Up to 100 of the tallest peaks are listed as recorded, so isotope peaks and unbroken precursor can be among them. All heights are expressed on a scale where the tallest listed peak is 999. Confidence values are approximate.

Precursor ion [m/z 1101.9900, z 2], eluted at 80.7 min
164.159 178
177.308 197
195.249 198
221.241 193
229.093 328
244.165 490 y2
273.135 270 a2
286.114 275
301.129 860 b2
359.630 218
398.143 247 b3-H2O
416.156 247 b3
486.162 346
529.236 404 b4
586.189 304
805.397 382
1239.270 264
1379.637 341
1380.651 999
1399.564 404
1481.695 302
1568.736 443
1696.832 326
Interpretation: HYDIYISC(+57.02)C(+57.02)SNTNMVTPK
Assignment confidence: 90%
Matched intensity: 31%
Cleavages seen: 4 of 17
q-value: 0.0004
Protein: Rab GDP dissociation inhibitor (gdi-1, G5EBR1)
Neutral mass: 2201.965 Da
Order not fixed by the main ion series: H1-Y2, Y5-T16, P17-K18

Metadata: Taxonomy: Caenorhabditis elegans. Sample conditions: material: whole worms; extract: tryptic digest of worm lysate. Proteins were digested with trypsin. Spectrometer: Q Exactive.